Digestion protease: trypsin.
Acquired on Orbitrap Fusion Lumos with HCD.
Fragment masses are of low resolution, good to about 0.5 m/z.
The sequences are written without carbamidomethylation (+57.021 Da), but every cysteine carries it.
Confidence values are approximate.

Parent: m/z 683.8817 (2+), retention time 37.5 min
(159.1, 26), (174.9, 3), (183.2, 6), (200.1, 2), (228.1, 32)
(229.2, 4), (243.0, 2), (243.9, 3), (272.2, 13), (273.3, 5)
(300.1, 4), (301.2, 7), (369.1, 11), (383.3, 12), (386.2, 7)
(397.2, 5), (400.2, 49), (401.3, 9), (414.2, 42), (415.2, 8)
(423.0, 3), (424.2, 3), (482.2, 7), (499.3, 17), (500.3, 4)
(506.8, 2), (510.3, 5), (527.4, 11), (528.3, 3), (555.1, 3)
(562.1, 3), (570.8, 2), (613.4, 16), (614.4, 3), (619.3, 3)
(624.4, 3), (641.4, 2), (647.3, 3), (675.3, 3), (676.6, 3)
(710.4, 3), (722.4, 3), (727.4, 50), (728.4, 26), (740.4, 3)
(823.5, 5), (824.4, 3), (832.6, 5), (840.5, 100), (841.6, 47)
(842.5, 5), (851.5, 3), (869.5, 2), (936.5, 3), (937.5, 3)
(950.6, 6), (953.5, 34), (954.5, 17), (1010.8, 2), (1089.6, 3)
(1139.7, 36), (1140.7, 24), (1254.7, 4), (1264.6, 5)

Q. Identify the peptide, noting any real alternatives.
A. INWILNNVPGAR - 0.99

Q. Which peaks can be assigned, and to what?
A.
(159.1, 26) [imm W], (174.9, 3) [?], (183.2, 6) [?], (200.1, 2) [a(2)], (228.1, 32) [b(2)]
(229.2, 4) [?], (243.0, 2) [?], (243.9, 3) [?], (272.2, 13) [?], (273.3, 5) [?]
(300.1, 4) [?], (301.2, 7) [?], (369.1, 11) [?], (383.3, 12) [y(4)-NH3], (386.2, 7) [a(3)]
(397.2, 5) [b(3)-NH3], (400.2, 49) [y(4)], (401.3, 9) [y(4) M+1], (414.2, 42) [b(3)], (415.2, 8) [b(3) M+1]
(423.0, 3) [?], (424.2, 3) [?], (482.2, 7) [y(5)-NH3], (499.3, 17) [y(5)], (500.3, 4) [y(5) M+1]
(506.8, 2) [?], (510.3, 5) [b(4)-NH3], (527.4, 11) [b(4)], (528.3, 3) [b(4) M+1], (555.1, 3) [?]
(562.1, 3) [?], (570.8, 2) [?], (613.4, 16) [y(6)], (614.4, 3) [y(6) M+1], (619.3, 3) [?]
(624.4, 3) [?], (641.4, 2) [?], (647.3, 3) [?], (675.3, 3) [?], (676.6, 3) [?]
(710.4, 3) [y(7)-NH3], (722.4, 3) [?], (727.4, 50) [y(7)], (728.4, 26) [y(7) M+1], (740.4, 3) [?]
(823.5, 5) [y(8)-NH3], (824.4, 3) [?], (832.6, 5) [?], (840.5, 100) [y(8)], (841.6, 47) [y(8) M+1]
(842.5, 5) [?], (851.5, 3) [b(7)-NH3], (869.5, 2) [?], (936.5, 3) [y(9)-NH3], (937.5, 3) [?]
(950.6, 6) [b(8)-NH3], (953.5, 34) [y(9)], (954.5, 17) [y(9) M+1], (1010.8, 2) [?], (1089.6, 3) [?]
(1139.7, 36) [y(10)], (1140.7, 24) [y(10) M+1], (1254.7, 4) [?], (1264.6, 5) [?]

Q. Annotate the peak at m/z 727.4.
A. The peak at m/z 727.4 comes from y(7), that is, the last 7 residues (NNVPGAR), charge 1+.

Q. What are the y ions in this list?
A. y4, y5, y6, y7, y8, y9 and y10.